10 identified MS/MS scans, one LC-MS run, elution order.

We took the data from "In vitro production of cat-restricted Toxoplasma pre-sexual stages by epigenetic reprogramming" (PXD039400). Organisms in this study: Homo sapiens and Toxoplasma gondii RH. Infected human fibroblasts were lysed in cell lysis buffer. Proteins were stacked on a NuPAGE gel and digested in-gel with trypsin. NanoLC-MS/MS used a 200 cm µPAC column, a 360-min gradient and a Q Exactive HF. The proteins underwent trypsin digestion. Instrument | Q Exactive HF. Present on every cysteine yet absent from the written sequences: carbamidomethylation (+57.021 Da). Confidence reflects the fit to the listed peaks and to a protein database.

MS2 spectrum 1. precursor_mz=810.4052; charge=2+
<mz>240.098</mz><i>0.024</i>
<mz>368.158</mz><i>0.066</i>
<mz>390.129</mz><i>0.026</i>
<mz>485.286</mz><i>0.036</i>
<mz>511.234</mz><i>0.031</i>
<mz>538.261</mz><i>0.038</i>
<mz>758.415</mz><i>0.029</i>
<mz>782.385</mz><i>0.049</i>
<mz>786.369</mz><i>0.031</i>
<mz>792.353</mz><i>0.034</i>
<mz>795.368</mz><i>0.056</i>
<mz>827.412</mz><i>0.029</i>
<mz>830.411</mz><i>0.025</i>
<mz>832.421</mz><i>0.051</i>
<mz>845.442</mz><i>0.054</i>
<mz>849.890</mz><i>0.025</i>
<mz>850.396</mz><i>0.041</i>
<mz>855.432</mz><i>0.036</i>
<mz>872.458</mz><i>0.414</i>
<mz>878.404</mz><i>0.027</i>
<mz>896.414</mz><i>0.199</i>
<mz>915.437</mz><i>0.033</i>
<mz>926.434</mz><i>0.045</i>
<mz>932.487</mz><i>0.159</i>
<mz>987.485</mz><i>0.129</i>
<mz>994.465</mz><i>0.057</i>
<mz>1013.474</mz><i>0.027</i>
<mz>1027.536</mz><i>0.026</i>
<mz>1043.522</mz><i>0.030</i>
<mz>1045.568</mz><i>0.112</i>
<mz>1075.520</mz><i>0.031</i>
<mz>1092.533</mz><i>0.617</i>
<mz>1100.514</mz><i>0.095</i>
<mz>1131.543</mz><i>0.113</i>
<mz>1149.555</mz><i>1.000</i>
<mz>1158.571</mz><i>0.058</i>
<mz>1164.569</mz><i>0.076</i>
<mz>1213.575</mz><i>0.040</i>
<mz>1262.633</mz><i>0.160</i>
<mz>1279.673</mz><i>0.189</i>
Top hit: SVGNLGPVTQEEFSR - 0.90
Precursor error: +0.5 ppm
Share of listed intensity explained: 52%
Labelled peaks:
y4: 538.261
y6: 795.368
y7-H2O: 878.404
y7: 896.414
y9-NH3: 1075.520
y9: 1092.533
y10-H2O: 1131.543
y10: 1149.555
y11: 1262.633

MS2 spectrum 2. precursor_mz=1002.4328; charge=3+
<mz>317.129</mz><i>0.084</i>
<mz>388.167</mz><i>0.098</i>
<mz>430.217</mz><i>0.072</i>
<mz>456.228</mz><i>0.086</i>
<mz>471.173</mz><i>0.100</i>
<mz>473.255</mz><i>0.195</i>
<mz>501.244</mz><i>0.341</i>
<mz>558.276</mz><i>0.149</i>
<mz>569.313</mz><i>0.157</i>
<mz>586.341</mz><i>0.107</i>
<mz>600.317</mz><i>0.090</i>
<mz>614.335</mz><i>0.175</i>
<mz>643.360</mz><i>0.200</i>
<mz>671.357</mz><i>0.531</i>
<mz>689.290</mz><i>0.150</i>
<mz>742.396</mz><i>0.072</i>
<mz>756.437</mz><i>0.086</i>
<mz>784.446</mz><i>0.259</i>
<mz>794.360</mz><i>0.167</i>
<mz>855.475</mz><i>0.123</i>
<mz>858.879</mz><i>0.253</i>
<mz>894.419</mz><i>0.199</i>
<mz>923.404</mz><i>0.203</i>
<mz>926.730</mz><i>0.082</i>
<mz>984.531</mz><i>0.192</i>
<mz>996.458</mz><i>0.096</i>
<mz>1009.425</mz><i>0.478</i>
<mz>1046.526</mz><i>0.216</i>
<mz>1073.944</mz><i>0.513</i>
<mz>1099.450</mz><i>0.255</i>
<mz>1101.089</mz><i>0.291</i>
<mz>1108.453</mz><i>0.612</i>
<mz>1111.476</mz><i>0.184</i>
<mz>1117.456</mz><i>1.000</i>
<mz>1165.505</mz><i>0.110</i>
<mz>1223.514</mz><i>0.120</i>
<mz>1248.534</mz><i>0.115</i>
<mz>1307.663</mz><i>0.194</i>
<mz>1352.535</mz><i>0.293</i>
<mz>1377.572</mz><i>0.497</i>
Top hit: LGDHQSAGTEDHEPLEEGDESPDEELIG - 0.90
Precursor error: +2.4 ppm
Share of listed intensity explained: 51%
Labelled peaks:
internal PDEE: 471.173
b13++: 689.290
b15++: 794.360
b16++: 858.879
b17++: 923.404
b19++: 1009.425
b20++: 1073.944
b21-H2O++: 1108.453
b11: 1111.476
b21++: 1117.456
b23++: 1223.514
b12: 1248.534
b25++: 1352.535
b13: 1377.572

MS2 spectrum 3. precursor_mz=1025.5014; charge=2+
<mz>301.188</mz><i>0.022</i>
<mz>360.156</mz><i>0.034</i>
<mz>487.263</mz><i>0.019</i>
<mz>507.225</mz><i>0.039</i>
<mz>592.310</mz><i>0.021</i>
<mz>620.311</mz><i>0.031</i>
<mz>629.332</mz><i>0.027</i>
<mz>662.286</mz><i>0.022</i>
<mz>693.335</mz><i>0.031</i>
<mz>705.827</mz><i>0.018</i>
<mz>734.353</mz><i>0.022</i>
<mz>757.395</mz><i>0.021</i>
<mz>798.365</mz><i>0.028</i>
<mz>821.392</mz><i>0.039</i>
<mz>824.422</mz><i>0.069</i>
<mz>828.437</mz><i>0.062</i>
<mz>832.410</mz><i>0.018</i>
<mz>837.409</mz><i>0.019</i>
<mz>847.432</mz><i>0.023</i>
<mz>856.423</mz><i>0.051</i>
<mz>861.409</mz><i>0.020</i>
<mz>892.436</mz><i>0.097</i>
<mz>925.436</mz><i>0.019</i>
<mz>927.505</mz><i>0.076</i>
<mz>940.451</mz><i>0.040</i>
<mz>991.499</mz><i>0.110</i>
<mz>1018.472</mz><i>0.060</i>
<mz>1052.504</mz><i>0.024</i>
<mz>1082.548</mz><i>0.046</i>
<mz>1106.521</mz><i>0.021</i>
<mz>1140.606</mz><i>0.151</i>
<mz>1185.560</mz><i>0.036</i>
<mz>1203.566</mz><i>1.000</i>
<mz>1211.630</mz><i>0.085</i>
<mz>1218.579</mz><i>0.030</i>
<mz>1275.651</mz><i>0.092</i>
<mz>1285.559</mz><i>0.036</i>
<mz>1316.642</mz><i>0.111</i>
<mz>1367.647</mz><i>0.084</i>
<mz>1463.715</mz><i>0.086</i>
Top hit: NLPFDFLPSGTSESAPSQR - 0.90
Precursor error: +3.9 ppm
Share of listed intensity explained: 51%
Labelled peaks:
internal PFD: 360.156
y4: 487.263
internal PFDF: 507.225
internal PFDFL: 620.311
b6: 734.353
b7: 847.432
y8: 861.409
y11: 1106.521
y12-H2O: 1185.560
y12: 1203.566
y13: 1316.642
y14: 1463.715

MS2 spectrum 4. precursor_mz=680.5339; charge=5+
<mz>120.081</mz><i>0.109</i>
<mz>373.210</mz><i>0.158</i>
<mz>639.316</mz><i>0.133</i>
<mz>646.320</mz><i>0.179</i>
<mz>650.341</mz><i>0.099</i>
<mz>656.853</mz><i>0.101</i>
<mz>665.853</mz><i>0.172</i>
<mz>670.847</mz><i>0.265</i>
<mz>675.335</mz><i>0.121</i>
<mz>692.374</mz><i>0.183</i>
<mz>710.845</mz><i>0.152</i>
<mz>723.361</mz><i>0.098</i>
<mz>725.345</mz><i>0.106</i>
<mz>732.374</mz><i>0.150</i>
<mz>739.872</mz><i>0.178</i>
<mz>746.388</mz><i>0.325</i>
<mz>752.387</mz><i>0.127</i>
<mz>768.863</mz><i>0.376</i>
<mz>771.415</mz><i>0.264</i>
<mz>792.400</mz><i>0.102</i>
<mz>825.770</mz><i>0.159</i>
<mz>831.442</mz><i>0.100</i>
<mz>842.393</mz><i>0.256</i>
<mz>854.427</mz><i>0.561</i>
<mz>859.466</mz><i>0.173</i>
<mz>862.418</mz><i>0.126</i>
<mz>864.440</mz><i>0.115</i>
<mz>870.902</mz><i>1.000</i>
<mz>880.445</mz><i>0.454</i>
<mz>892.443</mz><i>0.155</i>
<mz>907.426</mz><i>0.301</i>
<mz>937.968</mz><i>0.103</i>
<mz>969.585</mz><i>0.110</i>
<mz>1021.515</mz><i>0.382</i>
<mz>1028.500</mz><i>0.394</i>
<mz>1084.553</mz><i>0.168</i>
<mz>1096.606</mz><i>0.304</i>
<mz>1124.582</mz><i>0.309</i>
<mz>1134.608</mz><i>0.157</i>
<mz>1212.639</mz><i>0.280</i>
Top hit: FGVEQYNPEGEKFNPALHEALFELEHPEK - 0.90
Precursor error: +2.2 ppm
Share of listed intensity explained: 32%
Labelled peaks:
imm. F: 120.081
y3: 373.210
y5: 639.316
y12++: 739.872
y6: 752.387
y22+++: 854.427
y15++: 880.445
y23+++: 892.443
y8: 1028.500
y9-NH3: 1124.582
y10: 1212.639

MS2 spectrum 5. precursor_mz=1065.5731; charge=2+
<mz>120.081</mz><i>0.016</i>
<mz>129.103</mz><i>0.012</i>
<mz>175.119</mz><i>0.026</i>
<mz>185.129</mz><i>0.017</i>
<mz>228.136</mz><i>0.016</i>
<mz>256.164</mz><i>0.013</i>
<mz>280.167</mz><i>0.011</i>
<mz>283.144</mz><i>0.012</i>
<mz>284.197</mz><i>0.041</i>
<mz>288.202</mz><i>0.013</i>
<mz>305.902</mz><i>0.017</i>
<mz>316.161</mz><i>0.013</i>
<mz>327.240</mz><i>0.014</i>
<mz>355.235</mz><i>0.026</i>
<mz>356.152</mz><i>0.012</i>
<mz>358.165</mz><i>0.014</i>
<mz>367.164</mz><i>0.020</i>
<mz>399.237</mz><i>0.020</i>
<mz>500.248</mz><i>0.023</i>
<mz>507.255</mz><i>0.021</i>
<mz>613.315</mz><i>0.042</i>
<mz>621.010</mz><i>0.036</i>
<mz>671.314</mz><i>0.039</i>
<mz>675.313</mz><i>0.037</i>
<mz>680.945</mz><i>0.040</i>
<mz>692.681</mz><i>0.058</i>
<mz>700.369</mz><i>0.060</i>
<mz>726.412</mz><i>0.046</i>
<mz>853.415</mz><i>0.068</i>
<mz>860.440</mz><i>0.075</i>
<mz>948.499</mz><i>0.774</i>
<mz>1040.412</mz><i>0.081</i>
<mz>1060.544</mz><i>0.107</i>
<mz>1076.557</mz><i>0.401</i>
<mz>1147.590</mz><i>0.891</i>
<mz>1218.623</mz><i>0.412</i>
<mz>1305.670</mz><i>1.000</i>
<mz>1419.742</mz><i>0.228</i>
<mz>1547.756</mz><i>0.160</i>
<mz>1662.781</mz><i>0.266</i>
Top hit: ALVALDELSAAQPEFAMVVR - 0.90
Precursor error: +5.9 ppm
Share of listed intensity explained: 70%
Labelled peaks:
imm. F: 120.081
y1: 175.119
b2: 185.129
b3: 284.197
a4: 327.240
b4: 355.235
y8: 948.499
y9: 1076.557
y10: 1147.590
y11: 1218.623
y12: 1305.670

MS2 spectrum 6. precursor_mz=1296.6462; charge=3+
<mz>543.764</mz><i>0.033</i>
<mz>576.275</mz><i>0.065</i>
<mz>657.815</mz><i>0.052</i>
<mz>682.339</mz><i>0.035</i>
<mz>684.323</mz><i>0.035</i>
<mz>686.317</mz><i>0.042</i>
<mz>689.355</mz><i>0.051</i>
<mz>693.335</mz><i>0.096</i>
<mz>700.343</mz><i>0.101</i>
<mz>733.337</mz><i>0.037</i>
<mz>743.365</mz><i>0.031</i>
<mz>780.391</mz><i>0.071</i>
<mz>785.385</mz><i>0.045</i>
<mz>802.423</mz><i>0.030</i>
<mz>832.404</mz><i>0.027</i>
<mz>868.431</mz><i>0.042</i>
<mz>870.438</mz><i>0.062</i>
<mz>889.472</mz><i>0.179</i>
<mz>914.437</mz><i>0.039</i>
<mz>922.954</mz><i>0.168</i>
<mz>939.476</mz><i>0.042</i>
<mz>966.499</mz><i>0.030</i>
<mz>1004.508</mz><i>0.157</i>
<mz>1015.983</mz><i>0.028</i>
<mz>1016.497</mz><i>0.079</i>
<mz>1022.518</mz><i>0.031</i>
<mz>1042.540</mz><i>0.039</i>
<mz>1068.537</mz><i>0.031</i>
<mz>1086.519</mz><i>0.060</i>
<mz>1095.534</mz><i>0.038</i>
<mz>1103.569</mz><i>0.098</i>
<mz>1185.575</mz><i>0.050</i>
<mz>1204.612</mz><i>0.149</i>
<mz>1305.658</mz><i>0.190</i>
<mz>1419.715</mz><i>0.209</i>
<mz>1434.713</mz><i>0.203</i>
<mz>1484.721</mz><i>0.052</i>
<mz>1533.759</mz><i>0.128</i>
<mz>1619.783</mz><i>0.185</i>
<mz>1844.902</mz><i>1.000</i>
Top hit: EEALKEPAAM[Oxidation]VEAVTATVWPQNAETTVDSLLSQGER with an M+1 precursor - 0.90
Share of listed intensity explained: 81%
Labelled peaks:
b10++: 543.764
y5: 576.275
b12++: 657.815
b6-H2O: 682.339
b13-H2O++: 684.323
y6: 689.355
b13++: 693.335
b6: 700.343
b7-NH3: 780.391
b8: 868.431
b17-H2O++: 870.438
y8: 889.472
y17-NH3++: 914.437
y17++: 922.954
b9: 939.476
y9: 1004.508
y18++: 1015.983
b10-CH4SO: 1022.518
b10: 1086.519
y10: 1103.569
b11: 1185.575
y11: 1204.612
y12: 1305.658
y13: 1434.713
b14: 1484.721
y15: 1619.783
y17: 1844.902

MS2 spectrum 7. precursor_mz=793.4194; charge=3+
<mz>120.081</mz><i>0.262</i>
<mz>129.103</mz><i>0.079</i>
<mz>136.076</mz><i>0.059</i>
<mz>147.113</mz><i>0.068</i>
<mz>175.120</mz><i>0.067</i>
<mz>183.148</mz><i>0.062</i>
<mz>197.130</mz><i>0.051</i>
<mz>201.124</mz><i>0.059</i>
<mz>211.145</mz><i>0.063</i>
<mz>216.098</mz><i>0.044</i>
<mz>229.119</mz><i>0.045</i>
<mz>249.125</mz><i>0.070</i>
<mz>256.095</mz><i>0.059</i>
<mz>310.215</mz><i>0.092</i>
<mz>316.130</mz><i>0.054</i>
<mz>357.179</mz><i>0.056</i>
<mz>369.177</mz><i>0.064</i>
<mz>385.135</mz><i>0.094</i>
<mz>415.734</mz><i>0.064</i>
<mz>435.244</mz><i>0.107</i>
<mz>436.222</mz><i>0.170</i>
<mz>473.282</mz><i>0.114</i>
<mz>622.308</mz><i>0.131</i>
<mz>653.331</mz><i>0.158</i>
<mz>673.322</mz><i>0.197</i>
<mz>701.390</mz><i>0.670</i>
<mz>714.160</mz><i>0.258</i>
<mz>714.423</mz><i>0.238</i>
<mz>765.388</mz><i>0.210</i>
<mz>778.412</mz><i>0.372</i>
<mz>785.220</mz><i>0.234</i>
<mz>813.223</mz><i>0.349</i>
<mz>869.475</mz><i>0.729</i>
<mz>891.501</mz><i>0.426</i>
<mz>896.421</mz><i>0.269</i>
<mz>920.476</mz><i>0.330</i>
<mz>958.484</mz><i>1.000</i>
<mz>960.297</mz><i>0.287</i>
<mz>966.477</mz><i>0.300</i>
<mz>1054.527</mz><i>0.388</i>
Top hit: YPLVIDPAGQATNFLTQLM[Oxidation]AAK - 0.90
Precursor error: +0.5 ppm
Share of listed intensity explained: 37%
Labelled peaks:
imm. F: 120.081
y1-H2O: 129.103
imm. Y: 136.076
y1: 147.113
y2-NH3: 201.124
internal PLV: 310.215
y4: 436.222
b4: 473.282
b6: 701.390
y7: 778.412
b8: 869.475
y8: 891.501

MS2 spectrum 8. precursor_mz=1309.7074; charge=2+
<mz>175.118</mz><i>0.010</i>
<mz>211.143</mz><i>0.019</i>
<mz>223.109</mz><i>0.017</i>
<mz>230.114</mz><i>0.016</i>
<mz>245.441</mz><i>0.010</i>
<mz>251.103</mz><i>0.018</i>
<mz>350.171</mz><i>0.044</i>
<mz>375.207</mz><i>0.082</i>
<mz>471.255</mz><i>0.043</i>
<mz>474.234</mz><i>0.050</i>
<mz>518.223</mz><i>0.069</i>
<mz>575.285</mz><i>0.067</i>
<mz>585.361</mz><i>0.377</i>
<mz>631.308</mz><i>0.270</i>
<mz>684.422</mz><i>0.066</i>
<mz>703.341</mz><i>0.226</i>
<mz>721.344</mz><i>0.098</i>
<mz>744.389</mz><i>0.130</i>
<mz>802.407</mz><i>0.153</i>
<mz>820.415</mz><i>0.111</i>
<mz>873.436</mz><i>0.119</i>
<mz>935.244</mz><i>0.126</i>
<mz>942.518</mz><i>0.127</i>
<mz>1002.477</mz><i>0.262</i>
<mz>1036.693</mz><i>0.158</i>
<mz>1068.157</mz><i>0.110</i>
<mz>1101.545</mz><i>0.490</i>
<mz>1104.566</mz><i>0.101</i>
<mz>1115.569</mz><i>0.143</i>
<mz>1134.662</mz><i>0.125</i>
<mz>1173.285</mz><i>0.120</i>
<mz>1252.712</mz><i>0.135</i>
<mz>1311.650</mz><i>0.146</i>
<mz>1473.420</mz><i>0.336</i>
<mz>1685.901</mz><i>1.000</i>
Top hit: SYVAATQVIPSGFELIEEVPIVEK - 0.90
Precursor error: +4.3 ppm
Share of listed intensity explained: 51%
Labelled peaks:
internal IP: 211.143
a2: 223.109
internal TQ: 230.114
b2: 251.103
b3: 350.171
b5-H2O: 474.234
internal PSGFE: 518.223
b6-H2O: 575.285
y5: 585.361
internal PSGFEL: 631.308
y6: 684.422
b7-H2O: 703.341
b7: 721.344
b8-H2O: 802.407
b8: 820.415
y8: 942.518
y15: 1685.901

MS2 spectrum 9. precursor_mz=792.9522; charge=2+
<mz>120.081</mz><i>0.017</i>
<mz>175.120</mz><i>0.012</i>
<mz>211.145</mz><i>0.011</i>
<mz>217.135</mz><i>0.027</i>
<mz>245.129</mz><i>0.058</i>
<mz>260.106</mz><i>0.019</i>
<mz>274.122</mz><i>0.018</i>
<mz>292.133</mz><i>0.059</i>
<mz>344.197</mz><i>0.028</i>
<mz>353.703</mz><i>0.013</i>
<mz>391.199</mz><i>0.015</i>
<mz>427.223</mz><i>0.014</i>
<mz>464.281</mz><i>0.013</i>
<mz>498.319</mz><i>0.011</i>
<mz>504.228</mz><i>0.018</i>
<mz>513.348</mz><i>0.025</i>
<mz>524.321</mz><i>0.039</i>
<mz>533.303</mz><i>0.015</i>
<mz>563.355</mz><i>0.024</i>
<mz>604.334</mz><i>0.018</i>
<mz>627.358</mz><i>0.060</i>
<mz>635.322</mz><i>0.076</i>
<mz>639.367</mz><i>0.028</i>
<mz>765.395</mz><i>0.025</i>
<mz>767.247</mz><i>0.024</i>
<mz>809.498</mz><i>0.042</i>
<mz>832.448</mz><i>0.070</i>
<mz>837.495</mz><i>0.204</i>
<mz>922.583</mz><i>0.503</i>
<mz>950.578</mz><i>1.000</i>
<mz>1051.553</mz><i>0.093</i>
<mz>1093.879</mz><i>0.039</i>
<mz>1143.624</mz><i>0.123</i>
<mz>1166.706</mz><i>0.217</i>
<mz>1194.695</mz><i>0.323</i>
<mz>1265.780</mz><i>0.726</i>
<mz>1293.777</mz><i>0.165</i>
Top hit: RGVNVTPLLPFVCL - 0.90
Precursor error: +2.6 ppm
Share of listed intensity explained: 87%
Labelled peaks:
imm. F: 120.081
internal PL: 211.145
internal PF-CO: 217.135
internal PF: 245.129
internal VC: 260.106
y2-H2O: 274.122
y2: 292.133
internal PFV: 344.197
b7-H2O++: 353.703
y3: 391.199
internal PFVC: 504.228
b10++: 524.321
b6: 627.358
y5: 635.322
a8: 809.498
b8: 837.495
a9: 922.583
b9: 950.578
a11: 1166.706
b11: 1194.695
a12: 1265.780
b12: 1293.777

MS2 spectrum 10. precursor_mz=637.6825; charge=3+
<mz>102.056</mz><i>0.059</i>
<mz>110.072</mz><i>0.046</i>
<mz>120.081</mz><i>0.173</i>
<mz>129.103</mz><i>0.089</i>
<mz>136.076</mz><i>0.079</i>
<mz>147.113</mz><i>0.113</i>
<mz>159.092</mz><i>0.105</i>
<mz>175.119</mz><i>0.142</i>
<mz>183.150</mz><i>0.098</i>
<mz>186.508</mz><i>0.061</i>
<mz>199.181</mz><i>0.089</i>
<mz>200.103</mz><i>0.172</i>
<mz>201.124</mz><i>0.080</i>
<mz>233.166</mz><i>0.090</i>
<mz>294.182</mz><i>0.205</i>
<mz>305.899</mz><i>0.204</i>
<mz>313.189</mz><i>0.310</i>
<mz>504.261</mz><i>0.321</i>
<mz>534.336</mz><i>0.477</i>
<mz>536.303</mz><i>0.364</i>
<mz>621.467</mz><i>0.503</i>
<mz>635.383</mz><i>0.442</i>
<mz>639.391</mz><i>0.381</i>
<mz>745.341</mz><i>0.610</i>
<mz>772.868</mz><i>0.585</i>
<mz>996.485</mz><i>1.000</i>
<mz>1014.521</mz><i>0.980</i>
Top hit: AQLLWTAITDYVEIFK - 0.90
Precursor error: +3.5 ppm
Share of listed intensity explained: 40%
Labelled peaks:
imm. E: 102.056
imm. F: 120.081
y1-H2O: 129.103
imm. Y: 136.076
y1: 147.113
imm. W: 159.092
b2: 200.103
y2: 294.182
b3: 313.189
y4: 536.303
y5: 635.383
y8: 1014.521